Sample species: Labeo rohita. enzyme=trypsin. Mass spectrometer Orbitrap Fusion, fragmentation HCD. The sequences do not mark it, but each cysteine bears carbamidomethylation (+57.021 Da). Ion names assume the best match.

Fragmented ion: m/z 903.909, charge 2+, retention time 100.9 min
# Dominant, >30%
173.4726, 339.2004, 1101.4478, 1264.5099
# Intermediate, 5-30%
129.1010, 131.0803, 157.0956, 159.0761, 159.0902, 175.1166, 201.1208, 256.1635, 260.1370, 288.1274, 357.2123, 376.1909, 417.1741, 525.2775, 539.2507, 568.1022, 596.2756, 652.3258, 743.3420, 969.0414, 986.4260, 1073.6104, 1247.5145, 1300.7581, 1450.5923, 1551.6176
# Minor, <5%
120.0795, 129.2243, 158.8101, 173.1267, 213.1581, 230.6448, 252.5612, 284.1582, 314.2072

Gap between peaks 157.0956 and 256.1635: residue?
The gap comes to 99.0679. The residue that fits is valine (V), residue mass 99.0684.

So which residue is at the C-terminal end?
R = arginine.

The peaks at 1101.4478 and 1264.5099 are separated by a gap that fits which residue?
Gap of 163.0621 observed, consistent with residue mass 163.0633 for tyrosine (Y).

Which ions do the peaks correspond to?
- 175.1166: y1 +R
- 376.1909: y3 +SN
- 539.2507: y4 +Y
- 596.2756: y5 +G
- 743.3420: y6 +F
- 986.4260: y8 +NE
- 1101.4478: y9 +D
- 1264.5099: y10 +Y
- 1450.5923: y11 +W
- 1551.6176: y12 +T
- 157.0956: b1 +[Carbamyl]-L
- 256.1635: b2 +V
- 357.2123: b3 +T
- 339.2004: b3-H2O
- 525.2775: b4-H2O
- 129.1010: a1
- 173.1267: int. VT-CO
- 201.1208: int. VT
- 120.0795: immonium F
- 159.0902: immonium W

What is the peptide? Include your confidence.
[Carbamyl]-LVTWYDNEFGYSNR (good, 90%)

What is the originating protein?
glyceraldehyde-3-phosphate dehydrogenase (phosphorylating) (ROHU_010880, A0A498LYI7), residues 479 to 492 (other genes whose proteins hold it: 2).

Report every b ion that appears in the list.
b1, b2 and b3.

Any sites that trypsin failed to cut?
No missed sites.